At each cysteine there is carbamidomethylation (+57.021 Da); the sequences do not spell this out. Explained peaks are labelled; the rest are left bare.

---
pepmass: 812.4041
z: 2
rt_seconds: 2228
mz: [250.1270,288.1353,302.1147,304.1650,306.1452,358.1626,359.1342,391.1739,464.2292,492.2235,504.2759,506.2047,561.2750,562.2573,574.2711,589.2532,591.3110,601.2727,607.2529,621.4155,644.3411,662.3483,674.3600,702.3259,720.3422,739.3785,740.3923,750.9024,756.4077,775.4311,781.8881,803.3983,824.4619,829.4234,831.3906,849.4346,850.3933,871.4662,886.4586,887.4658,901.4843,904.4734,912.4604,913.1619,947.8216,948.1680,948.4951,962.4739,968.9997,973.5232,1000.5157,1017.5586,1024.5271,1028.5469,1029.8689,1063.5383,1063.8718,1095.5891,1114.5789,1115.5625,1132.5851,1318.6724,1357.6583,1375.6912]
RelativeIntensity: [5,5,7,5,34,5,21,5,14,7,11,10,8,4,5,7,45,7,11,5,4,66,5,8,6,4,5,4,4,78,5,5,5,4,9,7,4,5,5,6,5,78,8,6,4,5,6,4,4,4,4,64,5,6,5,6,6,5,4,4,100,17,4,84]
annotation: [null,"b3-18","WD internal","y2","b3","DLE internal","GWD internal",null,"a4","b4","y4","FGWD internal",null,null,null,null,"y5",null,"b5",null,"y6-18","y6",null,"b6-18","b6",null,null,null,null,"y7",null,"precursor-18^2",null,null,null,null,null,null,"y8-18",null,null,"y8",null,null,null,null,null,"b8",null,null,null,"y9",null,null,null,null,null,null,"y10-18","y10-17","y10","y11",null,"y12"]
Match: TFGWDLELASSLER 99%
Modifications: none
Precursor error: -0.2 ppm
Intensity explained: 78%
Cleavages seen: 10 of 13
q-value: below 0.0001
Precursor neutral mass: 1622.794 Da

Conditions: Taxon: Myxococcus xanthus. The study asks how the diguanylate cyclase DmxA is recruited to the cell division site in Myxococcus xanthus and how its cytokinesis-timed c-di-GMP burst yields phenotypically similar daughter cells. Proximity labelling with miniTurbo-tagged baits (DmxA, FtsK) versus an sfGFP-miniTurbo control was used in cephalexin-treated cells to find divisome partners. Recorded for this sample: material: cells; treatment: biotin 100 µM and cephalexin 35 µg/ml; time: 4 h; medium: 1% CTT liquid medium; extract: streptavidin enrichment of biotinylated proteins, on-bead tryptic digest. The digesting enzyme was trypsin. Recorded with HCD fragmentation (instrument: Orbitrap Exploris 480).